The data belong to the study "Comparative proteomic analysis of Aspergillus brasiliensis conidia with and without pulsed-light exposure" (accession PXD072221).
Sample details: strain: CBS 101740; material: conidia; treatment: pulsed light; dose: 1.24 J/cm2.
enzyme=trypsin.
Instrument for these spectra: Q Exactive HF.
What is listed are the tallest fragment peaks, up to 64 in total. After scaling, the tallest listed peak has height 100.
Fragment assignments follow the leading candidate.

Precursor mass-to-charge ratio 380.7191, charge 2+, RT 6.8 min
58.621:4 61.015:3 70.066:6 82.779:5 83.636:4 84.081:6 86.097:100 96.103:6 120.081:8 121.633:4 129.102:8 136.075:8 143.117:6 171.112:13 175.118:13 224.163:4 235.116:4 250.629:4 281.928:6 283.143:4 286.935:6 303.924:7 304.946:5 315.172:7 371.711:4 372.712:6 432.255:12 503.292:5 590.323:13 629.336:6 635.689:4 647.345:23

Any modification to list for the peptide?
The answer is no.

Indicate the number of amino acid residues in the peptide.
Residue count: 8.

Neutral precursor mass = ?
From (m/z − 1.00728) × 2 we get 759.424 Da.

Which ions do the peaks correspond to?
175.118 y1 +R; 432.255 y4 +GTV; 503.292 y5 +A; 590.323 y6 +S; 647.345 y7 +G; 171.112 b2 +IG; 629.336 y7-H2O; 315.172 y7-H2O 2+; 143.117 a2; 371.711 prec-H2O 2+; 86.097 imm(L/I)

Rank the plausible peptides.
IGSAGTVR (prob. 99%)

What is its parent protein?
Small ribosomal subunit protein uS7 domain-containing protein (ASPBRDRAFT_72734, A0A1L9URN2), residues 139 to 146.

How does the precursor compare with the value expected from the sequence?
-0.3 ppm, based on a calculated m/z of 380.7192.